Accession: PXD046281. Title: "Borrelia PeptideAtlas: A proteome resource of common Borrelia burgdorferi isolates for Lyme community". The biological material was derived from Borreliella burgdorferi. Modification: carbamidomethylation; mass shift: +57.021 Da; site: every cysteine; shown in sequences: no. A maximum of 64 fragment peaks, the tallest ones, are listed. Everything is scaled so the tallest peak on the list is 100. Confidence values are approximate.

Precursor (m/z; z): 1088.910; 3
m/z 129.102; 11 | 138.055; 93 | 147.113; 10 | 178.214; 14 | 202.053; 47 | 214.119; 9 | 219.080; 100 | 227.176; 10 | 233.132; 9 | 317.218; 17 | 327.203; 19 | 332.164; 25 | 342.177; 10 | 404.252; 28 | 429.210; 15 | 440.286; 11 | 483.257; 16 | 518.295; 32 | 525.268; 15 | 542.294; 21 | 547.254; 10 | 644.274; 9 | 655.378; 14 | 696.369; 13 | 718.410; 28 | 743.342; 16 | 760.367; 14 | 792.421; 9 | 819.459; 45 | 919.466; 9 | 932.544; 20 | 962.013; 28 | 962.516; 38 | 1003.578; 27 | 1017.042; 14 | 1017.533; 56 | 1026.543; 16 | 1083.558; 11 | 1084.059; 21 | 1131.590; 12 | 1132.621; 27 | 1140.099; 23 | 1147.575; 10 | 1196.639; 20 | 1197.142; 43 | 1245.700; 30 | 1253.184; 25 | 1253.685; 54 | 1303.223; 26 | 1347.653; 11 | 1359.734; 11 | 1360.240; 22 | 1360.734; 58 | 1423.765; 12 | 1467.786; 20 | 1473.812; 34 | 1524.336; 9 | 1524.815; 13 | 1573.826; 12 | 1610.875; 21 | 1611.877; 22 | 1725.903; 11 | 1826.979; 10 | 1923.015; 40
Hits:
1. AM(ox)LSGANVLILDQPTNHLDLEAITSLNSGLK (very strong, 99%)
PTMs: oxidation on M2 | Explained intensity: 73% | Bonds covered: 22 of 30 | Precursor neutral mass: 3263.708 Da
Peak annotations: 129.102 y1-H2O | 147.113 y1 | 214.119 internal-NV | 219.080 b2 | 227.176 internal-LI | 317.218 y3 | 327.203 internal-NVL | 332.164 b3 | 342.177 internal-GANV | 404.252 y4 | 440.286 internal-NVLI | 483.257 b6-CH4SO | 518.295 y5 | 547.254 b6 | 644.274 b7-NH3 | 696.369 b8-CH4SO | 718.410 y7 | 743.342 b8-NH3 | 760.367 b8 | 819.459 y8 | 932.544 y9 | 962.013 y18^2 | 962.516 y18^2 13C | 1003.578 y10 | 1017.042 y19-H2O^2 | 1017.533 y19-NH3^2 | 1083.558 y20^2 | 1084.059 y20^2 13C | 1132.621 y11 | 1140.099 y21^2 | 1196.639 y22^2 | 1197.142 y22^2 13C | 1245.700 y12 | 1253.184 y23^2 | 1253.685 y23^2 13C | 1359.734 y25^2 | 1360.240 y25^2 13C | 1360.734 y13 | 1423.765 y27^2 | 1473.812 y14 | 1610.875 y15 | 1611.877 y15 13C | 1923.015 y18